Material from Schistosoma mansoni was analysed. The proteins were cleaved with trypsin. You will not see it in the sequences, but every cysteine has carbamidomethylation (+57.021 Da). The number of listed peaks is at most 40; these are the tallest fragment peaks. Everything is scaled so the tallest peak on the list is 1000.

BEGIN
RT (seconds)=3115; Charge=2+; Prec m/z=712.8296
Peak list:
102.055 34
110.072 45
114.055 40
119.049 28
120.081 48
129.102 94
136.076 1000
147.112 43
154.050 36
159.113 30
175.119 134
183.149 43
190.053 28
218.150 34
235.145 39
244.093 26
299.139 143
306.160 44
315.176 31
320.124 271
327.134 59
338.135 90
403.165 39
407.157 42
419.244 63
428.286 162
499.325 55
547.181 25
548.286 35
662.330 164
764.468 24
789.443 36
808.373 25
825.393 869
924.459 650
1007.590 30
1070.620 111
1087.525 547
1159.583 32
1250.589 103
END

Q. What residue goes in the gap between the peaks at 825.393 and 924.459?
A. For a gap of 99.066, the match is valine (V), with residue mass 99.068.

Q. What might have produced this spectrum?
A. SSYYVYNEIMR, high, 99%

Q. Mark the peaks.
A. 102.055 is imm E | 136.076 is imm Y | 175.119 is y1 | 244.093 is int. NE | 299.139 is int. YY-28 | 306.160 is y2 | 320.124 is b3-18 | 327.134 is int. YY | 338.135 is b3 | 407.157 is int. YNE | 419.244 is y3 | 548.286 is y4 | 662.330 is y5 | 808.373 is y6-17 | 825.393 is y6 | 924.459 is y7 | 1087.525 is y8 | 1250.589 is y9

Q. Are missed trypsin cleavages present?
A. It has none.

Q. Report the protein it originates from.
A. Smp_200440 (A0A3Q0KUM9), residues 98 to 108.